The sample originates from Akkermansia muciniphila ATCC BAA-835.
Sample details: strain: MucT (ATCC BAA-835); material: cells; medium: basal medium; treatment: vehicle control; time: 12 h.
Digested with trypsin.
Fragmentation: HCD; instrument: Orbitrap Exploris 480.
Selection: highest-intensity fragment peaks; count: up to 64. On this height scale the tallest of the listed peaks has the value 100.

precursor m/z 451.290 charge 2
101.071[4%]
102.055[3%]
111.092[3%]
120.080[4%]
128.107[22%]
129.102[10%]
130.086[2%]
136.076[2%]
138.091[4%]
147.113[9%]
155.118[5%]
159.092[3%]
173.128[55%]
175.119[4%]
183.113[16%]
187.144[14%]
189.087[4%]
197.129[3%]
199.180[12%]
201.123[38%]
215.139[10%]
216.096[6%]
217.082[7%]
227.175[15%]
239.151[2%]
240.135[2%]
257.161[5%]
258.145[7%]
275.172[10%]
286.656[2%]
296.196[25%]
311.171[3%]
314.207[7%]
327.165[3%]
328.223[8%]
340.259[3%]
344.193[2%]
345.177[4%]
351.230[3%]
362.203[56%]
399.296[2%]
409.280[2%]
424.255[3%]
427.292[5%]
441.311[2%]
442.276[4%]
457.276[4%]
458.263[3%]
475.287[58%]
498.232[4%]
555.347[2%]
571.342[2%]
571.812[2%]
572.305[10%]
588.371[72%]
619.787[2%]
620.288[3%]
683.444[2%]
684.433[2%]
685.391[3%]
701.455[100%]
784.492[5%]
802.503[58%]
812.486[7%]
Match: VTLLISQK (confidence 0.99)
Explained intensity: 85% | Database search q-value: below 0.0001 | Protein: UDP-N-acetylglucosamine--N-acetylmuramyl-(pentapeptide) pyrophosphoryl-undecaprenol N-acetylglucosamine transferase (murG, B2UPW1) | Residues: 41-48 | Organism: Akkermansia muciniphila | Observed mass: 900.565 Da
Ions assigned: 101.07 imm. Q, 129.10 y1-H2O, 130.09 y1-NH3, 147.11 y1, 173.13 a2, 183.11 b2-H2O, 187.14 internal TL-CO, 197.13 internal TL-H2O, 199.18 internal LL-CO, 201.12 b2, 215.14 internal TL, 216.10 internal SQ, 227.18 internal LL, 257.16 y2-H2O, 258.15 y2-NH3, 275.17 y2, 296.20 b3-H2O, 314.21 b3, 328.22 internal TLL, 340.26 internal LLI, 344.19 y3-H2O, 345.18 y3-NH3, 351.23 y6(2+), 362.20 y3, 399.30 a4, 409.28 b4-H2O, 427.29 b4, 457.28 y4-H2O, 458.26 y4-NH3, 475.29 y4, 571.34 y5-NH3, 588.37 y5, 683.44 y6-H2O, 684.43 y6-NH3, 701.46 y6, 784.49 y7-H2O, 802.50 y7